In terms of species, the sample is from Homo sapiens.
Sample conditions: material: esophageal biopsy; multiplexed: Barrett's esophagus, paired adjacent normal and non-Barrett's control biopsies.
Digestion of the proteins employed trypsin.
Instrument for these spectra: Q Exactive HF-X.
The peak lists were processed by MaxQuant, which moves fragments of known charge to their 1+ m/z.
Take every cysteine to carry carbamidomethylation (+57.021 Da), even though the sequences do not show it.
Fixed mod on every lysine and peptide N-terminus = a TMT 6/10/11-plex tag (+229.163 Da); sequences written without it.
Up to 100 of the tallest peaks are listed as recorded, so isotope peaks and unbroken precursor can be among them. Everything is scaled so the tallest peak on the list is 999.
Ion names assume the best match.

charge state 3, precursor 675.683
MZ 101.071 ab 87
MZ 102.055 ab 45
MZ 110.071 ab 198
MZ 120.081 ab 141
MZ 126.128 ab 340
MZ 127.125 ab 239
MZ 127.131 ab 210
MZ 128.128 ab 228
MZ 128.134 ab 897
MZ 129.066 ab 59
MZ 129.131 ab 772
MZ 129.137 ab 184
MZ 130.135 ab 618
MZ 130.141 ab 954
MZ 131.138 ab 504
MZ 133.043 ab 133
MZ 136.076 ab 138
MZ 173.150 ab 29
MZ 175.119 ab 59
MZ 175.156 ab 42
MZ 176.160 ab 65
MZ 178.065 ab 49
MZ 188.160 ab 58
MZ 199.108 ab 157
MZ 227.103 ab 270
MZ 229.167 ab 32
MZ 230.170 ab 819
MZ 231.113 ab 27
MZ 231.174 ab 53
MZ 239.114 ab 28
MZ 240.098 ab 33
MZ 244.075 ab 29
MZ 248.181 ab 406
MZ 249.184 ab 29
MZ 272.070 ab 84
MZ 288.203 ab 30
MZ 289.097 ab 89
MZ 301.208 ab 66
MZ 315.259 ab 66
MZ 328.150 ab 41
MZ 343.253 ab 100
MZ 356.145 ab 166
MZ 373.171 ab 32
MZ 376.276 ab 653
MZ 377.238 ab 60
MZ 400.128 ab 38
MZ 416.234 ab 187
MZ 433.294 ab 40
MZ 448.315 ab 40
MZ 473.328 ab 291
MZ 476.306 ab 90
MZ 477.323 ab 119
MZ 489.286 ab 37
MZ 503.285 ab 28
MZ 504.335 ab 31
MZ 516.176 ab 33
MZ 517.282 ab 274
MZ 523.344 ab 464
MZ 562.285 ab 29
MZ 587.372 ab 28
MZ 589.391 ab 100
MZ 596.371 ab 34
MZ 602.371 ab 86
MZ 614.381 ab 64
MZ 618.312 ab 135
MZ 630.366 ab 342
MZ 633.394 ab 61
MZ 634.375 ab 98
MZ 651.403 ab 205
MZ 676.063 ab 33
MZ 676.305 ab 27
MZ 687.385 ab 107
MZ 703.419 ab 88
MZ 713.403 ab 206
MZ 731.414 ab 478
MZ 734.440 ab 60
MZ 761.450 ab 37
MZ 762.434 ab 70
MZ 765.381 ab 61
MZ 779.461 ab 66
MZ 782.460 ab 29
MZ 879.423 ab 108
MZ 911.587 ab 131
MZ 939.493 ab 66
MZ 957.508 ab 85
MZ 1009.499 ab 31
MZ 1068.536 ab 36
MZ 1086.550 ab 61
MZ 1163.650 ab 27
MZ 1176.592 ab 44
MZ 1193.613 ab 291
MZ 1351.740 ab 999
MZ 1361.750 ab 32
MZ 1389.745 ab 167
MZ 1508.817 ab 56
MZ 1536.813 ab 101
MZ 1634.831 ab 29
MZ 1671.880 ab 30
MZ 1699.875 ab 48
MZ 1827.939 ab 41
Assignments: reporter 130.141, reporter 128.134, whole tag 230.170, reporter 129.131, y1+ 376.276, reporter 130.135, reporter 131.138, b5+ 731.414, y2+ 523.344, b4+ 630.366, reporter 126.128, b3+ 517.282, reporter 127.125, reporter 128.128, reporter 127.131, b5-H2O+ 713.403, y3+ 651.403, b2+ 416.234, reporter 129.137, internal PEE 356.145, F immonium 120.081, C(cam) immonium 133.043, y3-NH3+ 634.375, a5+ 703.419, Q immonium 101.071, a4+ 602.371, b7+ 957.508, y4-NH3+ 762.434, y4+ 779.461, y5+ 939.493, b1+ 301.208, b8+ 1086.550, y3-H2O+ 633.394, whole tag M+1 231.174, E immonium 102.055, internal TPE 328.150, a3+ 489.286, y4-H2O+ 761.450, y6+ 1068.536, internal PEEC 516.176
Peptide matches:
  ADTLTPEECQQFK: 0.99
PTMs: only the fixed ones
Backbone bonds with an ion: 11 of 12